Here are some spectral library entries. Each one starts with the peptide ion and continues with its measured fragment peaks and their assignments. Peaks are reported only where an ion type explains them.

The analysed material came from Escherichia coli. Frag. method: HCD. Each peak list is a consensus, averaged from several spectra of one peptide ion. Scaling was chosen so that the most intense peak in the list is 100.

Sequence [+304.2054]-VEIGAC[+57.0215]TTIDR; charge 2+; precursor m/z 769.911
{133.0443, 8} C(cam) immonium; {158.0932, 8} y1-NH3+; {175.1205, 100} y1+; {273.1213, 9} y2-NH3+; {290.1480, 7} y2+; {305.2120, 25} cleaved tag; {376.2876, 12} a1+; {404.2818, 57} b1+;
{504.2822, 5} y4+; {505.3353, 6} a2+; {533.3258, 37} b2+; {605.3317, 5} y5+; {646.4111, 11} b3+; {703.4327, 6} b4+; {760.9101, 4} parent-H2O++; {765.3640, 5} y6+;
{774.4720, 7} b5+; {836.4012, 5} y7+; {893.4233, 32} y8+; {1006.5071, 26} y9+; {1117.5419, 6} y10-H2O+; {1118.5524, 7} y10-H2O+ M+1; {1135.5515, 46} y10+; {1364.7113, 4} b10+
Estimated probability: 99%

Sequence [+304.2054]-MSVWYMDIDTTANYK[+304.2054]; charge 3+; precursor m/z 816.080
{104.0539, 27} M immonium; {136.0767, 100} Y immonium; {159.0930, 46} W immonium; {305.2111, 34} cleaved tag; {410.1400, 12} internal-YMD; {436.2535, 66} b1+; {451.3186, 95} y1+; {523.2858, 20} b2+;
{594.3576, 13} a3+; {604.3450, 15} b3-H2O+; {614.3853, 22} y2+; {622.3557, 48} b3+; {728.4251, 24} y3+; {799.4651, 18} y4+; {808.4361, 49} b4+; {971.4981, 30} b5+;
{1217.5703, 34} b7+
Estimated probability: 99%